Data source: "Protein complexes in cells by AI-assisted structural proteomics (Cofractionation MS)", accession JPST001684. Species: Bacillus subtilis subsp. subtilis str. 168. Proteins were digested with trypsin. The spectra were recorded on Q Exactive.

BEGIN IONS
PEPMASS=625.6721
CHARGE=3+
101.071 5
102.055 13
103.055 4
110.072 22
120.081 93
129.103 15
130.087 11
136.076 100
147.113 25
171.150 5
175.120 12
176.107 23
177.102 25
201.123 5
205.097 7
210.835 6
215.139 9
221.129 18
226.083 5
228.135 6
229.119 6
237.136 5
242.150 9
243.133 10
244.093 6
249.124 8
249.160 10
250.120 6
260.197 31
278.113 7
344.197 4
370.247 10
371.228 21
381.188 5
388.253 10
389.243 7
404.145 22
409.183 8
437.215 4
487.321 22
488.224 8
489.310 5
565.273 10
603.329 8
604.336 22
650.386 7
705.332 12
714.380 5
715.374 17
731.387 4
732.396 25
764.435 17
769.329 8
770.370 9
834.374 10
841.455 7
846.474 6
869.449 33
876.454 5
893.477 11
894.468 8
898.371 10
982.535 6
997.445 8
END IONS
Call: FTLVHN[+0.9840]GVIENYVQLK (95%)
Mods: deamidation on N6
Precursor mass error: +0.4 ppm
Matched intensity: 65%
Cleavages seen: 10 of 15
Protein match: Glutamine--fructose-6-phosphate aminotransferase [isomerizing] (glmS, P0CI73)
Location: 94-109
Organism: Bacillus subtilis
Stretches of unproven order: F1-T2, L3-G7
Assigned peaks:
101.07	immonium Q
102.06	immonium E
110.07	immonium H
120.08	immonium F
129.10	y1-H2O
130.09	y1-NH3
136.08	immonium Y
147.11	y1
215.14	internal-TL
221.13	a2
226.08	internal-EN-H2O
228.14	internal-VQ
237.14	internal-VH
242.15	internal-QL
243.13	internal-IE
244.09	internal-EN
249.12	b2
250.12	internal-NY-CO
260.20	y2
278.11	internal-NY
344.20	b3-H2O
370.25	y3-H2O
371.23	y3-NH3
388.25	y3
409.18	internal-VHN[+0.9840]G
487.32	y4
650.39	y5
764.44	y6
770.37	b7
841.46	a8
869.45	b8
876.45	y7-NH3
893.48	y7
982.54	b9